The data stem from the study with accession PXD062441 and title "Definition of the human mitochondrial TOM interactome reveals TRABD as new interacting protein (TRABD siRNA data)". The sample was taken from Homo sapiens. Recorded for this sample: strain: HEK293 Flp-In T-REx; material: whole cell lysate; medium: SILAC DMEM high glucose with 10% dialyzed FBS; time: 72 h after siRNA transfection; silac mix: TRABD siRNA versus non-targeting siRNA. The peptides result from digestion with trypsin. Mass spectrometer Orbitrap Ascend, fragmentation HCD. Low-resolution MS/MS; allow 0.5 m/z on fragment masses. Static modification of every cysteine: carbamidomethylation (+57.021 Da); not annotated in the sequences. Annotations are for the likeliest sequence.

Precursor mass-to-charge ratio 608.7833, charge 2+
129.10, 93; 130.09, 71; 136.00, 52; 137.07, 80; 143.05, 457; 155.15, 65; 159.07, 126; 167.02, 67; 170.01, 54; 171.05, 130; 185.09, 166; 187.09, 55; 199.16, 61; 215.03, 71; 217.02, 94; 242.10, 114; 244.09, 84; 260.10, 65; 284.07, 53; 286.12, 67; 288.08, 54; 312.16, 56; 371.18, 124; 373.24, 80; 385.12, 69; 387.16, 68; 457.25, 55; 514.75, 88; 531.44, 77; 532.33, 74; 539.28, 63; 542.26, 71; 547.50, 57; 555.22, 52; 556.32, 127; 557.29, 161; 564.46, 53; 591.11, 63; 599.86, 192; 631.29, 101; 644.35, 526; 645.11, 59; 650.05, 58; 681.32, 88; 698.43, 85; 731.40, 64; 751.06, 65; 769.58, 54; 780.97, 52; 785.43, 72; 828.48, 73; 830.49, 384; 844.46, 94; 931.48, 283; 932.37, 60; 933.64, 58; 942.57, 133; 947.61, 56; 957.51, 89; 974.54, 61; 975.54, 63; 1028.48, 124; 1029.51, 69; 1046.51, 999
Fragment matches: y1 at 185.09; y3 at 371.18; y4 at 557.29; y5 at 644.35; y6 at 830.49; y7 at 931.48; y8 at 1046.51; b2 at 171.05; b3 at 286.12; b4 at 387.16; y4-H2O at 539.28; y8-H2O at 1028.48; y8-H2O^2 at 514.75; b5-H2O at 555.22; b7-H2O at 828.48; a2 at 143.05; precursor-H2O^2 at 599.86; immonium W at 159.07; y7+i at 932.37
Rank 1: AVDTWSWGER[+10.0083]
Chance of being right: 99%
Chemical formula: C48[13C]6H75N11[15N]4O17 | Calculated mass: 1215.5548 Da | Precursor error: -2.3 ppm | Matched intensity: 56% | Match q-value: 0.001 | Observed mass: 1215.552 Da | Order not shown by the fragments: A1-V2, G8-E9